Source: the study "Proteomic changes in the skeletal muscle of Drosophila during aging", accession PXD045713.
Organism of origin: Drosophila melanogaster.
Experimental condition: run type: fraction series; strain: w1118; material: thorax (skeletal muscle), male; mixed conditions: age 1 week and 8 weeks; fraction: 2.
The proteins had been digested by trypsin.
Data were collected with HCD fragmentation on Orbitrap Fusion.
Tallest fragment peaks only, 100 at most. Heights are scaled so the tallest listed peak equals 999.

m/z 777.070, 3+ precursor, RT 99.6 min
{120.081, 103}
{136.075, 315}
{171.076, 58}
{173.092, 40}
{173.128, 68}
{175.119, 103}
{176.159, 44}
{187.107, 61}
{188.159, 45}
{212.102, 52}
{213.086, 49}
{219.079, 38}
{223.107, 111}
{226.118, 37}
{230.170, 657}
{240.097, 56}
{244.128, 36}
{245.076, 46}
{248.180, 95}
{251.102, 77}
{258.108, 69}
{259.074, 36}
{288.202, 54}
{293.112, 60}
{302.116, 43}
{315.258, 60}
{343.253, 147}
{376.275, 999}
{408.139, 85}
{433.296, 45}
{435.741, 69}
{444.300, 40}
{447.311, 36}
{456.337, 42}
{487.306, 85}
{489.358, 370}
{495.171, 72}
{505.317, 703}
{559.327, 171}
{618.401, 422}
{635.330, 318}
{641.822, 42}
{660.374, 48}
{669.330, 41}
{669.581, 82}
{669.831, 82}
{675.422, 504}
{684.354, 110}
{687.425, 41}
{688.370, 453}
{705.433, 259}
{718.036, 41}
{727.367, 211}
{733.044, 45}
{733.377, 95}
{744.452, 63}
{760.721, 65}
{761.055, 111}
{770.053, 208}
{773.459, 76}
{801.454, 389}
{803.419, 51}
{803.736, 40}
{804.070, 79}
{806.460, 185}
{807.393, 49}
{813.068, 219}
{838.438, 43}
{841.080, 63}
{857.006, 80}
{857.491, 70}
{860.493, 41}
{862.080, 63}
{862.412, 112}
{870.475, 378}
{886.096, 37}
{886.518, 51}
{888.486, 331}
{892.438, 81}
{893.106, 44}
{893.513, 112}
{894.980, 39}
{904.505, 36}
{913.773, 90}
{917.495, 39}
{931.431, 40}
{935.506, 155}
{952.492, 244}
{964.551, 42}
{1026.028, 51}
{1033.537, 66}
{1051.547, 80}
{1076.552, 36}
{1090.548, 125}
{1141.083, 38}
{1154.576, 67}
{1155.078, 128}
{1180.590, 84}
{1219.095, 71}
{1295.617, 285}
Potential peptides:
* [+229.1629]-ITDEISYEDVEMGELK[+229.1629], very high, 99%
Modifications: a TMT 6/10/11-plex tag on the N-terminus and a TMT 6/10/11-plex tag on K16
Elemental formula: C96[13C]8H167N19[15N]2O36S
Intensity explained: 53%
Bond coverage: 15 of 15
Protein's organism: Drosophila melanogaster
Stretches of unproven order: none
Assignments:
  136.075 immonium Y
  223.107 int. SY-28
  230.170 cleaved tag
  245.076 int. DE
  251.102 int. SY
  293.112 int. YE
  315.258 a1
  343.253 b1
  376.275 y1
  408.139 int. YED
  444.300 b2
  489.358 y2
  495.171 int. SYED
  559.327 b3
  618.401 y3
  660.374 a4
  675.422 y4
  688.370 b4
  773.459 a5
  801.454 b5
  806.460 y5
  860.493 a6
  870.475 b6-18
  888.486 b6
  917.495 y6-18
  935.506 y6
  1033.537 b7-18
  1051.547 b7
  1180.590 b8
  1295.617 b9